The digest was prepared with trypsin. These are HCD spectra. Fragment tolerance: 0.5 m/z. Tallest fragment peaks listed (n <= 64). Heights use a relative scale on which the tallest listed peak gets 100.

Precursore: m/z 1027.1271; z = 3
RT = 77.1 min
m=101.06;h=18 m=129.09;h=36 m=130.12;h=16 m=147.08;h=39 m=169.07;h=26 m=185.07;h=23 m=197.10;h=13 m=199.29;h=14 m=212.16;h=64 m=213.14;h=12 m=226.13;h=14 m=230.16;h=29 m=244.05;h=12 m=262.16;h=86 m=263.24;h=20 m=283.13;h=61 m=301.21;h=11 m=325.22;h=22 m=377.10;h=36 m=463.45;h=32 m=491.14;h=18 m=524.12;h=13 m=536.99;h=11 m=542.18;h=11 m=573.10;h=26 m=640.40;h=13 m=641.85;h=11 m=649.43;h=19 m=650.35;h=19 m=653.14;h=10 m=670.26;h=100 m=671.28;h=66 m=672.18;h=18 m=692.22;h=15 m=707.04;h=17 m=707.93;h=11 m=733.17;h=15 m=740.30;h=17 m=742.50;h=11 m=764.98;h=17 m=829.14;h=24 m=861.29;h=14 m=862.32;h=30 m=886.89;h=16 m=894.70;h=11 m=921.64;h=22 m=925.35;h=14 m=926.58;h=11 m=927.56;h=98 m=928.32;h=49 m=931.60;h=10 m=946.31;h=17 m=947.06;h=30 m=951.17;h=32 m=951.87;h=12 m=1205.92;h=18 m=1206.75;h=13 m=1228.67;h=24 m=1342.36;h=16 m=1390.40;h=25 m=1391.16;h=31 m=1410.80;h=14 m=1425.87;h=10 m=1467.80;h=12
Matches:
1. [Carbamidomethyl]-ATAPVKDEYEFDEDDEQDRVPPVDDK	70%
Neutral mass: 3078.359 Da
Marked peaks:
670.26	y6
927.56	y23+++
262.16	y2
212.16	b2-H2O
283.13	b3-H2O
147.08	y1
129.09	b1 or y1-H2O
377.10	y3
463.45	y8++
951.17	y24+++ or y16-H2O++
230.16	b2
573.10	y5
1390.40	y23++
829.14	y14++
649.43	y11++
1205.92	b20++
101.06	a1
707.04	y12++
740.30	b7
925.35	y8
244.05	y2-H2O
301.21	b3
1425.87	y24++